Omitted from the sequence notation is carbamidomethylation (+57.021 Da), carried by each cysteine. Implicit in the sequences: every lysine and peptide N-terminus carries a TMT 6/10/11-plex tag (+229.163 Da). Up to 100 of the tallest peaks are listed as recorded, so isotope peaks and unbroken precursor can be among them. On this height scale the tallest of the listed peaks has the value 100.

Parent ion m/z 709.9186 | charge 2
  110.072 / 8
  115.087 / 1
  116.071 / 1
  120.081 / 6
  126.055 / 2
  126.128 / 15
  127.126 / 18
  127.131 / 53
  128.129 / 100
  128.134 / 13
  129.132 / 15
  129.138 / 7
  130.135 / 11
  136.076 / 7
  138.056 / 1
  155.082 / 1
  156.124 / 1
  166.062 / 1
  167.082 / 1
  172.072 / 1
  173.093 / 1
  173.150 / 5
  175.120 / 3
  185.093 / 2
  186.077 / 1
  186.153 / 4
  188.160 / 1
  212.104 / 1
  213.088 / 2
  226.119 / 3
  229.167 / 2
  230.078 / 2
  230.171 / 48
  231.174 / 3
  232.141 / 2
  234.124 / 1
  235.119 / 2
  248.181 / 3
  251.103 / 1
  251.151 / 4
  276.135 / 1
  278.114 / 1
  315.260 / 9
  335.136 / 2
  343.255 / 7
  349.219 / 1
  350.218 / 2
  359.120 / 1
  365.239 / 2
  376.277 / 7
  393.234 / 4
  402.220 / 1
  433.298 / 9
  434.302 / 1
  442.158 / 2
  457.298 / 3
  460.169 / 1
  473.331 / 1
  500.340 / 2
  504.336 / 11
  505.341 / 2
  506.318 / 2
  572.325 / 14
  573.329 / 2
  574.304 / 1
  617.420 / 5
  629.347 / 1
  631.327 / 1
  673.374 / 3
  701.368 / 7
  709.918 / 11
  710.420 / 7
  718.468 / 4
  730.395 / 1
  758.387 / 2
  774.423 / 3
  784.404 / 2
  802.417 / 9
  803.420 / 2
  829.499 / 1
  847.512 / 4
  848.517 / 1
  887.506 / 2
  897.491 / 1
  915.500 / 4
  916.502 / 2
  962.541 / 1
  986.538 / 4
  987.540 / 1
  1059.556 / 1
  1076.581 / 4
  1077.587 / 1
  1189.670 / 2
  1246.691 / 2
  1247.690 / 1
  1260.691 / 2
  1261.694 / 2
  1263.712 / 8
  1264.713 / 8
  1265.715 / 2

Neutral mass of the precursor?
1417.823 Da, calculated as (m/z − 1.00728) × 2.

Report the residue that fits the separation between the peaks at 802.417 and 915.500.
It works out to 113.083, which fits leucine or isoleucine (L/I) (residue mass 113.084).

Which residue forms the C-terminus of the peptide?
K (lysine).

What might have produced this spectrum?
LNSEQ(deam)IQK
Probability correct: 99%

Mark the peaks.
tag reporter	128.13
tag reporter	127.13
cleaved tag	230.17
tag reporter	127.13
tag reporter	126.13
tag reporter	129.13
tag reporter	128.13
tag reporter	130.14
y2	504.34
p++	709.92
a1	315.26
b5	802.42
y1	376.28
tag reporter	129.14
b1	343.26
p++ isotope	710.42
y3	617.42
b6	915.50
y7	1076.58
b2	457.30
cleaved tag isotope	231.17
b4	673.37
a5	774.42
b5 isotope	803.42
a6	887.51
b5-H2O	784.40
y2 isotope	505.34
b6 isotope	916.50
y6	962.54
b6-H2O	897.49
y7 isotope	1077.59
y7-NH3	1059.56
internal NSEQ(deam)	460.17

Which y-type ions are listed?
y1, y2, y3, y6 and y7.